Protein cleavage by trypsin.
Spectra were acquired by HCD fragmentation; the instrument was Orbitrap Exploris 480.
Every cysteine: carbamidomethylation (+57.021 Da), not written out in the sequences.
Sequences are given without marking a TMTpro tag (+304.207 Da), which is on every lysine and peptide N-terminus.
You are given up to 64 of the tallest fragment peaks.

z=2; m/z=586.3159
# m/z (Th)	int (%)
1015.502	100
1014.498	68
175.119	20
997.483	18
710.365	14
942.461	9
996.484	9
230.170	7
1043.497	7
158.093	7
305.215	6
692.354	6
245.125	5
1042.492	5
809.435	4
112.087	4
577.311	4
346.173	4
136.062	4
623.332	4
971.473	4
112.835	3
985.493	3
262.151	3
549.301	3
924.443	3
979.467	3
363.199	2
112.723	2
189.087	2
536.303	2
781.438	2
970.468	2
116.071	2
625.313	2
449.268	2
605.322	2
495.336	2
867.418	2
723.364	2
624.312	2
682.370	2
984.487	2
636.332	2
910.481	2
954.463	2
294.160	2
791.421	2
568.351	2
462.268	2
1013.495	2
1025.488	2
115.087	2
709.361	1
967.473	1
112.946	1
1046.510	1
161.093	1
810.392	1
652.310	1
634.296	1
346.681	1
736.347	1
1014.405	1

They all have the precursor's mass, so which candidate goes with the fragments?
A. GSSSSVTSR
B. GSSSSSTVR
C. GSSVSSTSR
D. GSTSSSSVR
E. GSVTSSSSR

GSSSSVTSR, labeled A. Matched b and y ions by option: 14 for A, 10 for B, 10 for C, 4 for D and 6 for E.

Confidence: near certain
Annotated peaks: 112.087 [imm R-17], 158.093 [y1-17], 175.119 [y1], 245.125 [y2-17], 262.151 [y2], 305.215 [tag ion], 346.173 [y3-17], 363.199 [y3], 449.268 [b2], 462.268 [y4], 536.303 [b3], 549.301 [y5], 577.311 [prec-18^2], 605.322 [b4-18], 623.332 [b4], 636.332 [y6], 682.370 [a5], 692.354 [b5-18], 710.365 [b5], 723.364 [y7], 781.438 [a6], 791.421 [b6-18], 809.435 [b6], 810.392 [y8], 910.481 [b7]